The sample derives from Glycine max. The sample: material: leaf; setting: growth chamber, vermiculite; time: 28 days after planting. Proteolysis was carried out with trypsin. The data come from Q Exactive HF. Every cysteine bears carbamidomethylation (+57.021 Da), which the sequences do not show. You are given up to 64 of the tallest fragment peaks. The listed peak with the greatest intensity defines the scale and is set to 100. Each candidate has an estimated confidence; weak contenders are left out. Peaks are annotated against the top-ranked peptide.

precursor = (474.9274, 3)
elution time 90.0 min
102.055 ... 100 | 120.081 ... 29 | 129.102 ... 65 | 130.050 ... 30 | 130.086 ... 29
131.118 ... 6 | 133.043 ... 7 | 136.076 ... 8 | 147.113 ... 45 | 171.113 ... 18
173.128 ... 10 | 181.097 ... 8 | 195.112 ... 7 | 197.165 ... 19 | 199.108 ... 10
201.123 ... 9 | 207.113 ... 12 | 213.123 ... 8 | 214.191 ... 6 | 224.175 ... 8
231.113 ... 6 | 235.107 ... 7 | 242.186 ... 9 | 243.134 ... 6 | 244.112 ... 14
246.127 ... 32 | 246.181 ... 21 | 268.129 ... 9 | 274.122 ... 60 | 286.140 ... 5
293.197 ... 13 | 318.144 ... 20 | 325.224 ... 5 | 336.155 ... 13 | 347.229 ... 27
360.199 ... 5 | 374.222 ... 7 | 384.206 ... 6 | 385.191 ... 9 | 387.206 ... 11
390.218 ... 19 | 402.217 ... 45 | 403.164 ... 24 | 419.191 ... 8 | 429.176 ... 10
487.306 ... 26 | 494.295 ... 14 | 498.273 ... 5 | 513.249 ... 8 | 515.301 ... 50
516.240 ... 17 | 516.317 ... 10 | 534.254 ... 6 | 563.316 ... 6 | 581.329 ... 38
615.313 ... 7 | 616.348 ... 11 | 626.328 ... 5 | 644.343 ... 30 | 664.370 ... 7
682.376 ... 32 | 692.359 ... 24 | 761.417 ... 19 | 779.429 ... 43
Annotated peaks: E immonium 102.055, y1-H2O 129.102, int. LC 274.122, b4 515.301, y1 147.113, b3 402.217, y7 779.429, y5 581.329, y6 682.376, int. LC-CO 246.127, b5 644.343, y1-NH3 130.086, F immonium 120.081, y3 347.229, a4 487.306, int. CLE 403.164, y2 246.181, int. TSF-H2O 318.144, y7-H2O 761.417, y7++ 390.218, int. PT-CO 171.113, y4 494.295, int. TSF 336.155, int. SF-CO 207.113, a5 616.348, int. LCL 387.206, int. PT 199.108, int. TV-CO 173.128, b3-NH3 385.191, b2 242.186, int. PTS-H2O 268.129, int. TV 201.123, int. PT-H2O 181.097, b2-H2O 224.175, a3 374.222, y6-H2O 664.370, C(cam) immonium 133.043, int. SF 235.107, int. PTSFT 534.254, b3-H2O 384.206, a2 214.191, y5-H2O 563.316, int. LE 243.134, b4-NH3 498.273, int. PTS 286.140, b5-H2O 626.328
Ranked matches:
  KLCLEPTSFTVK (99%)
Monoisotopic mass: 1421.7588 Da | Matched intensity: 83% | Bond coverage: 10 of 11 | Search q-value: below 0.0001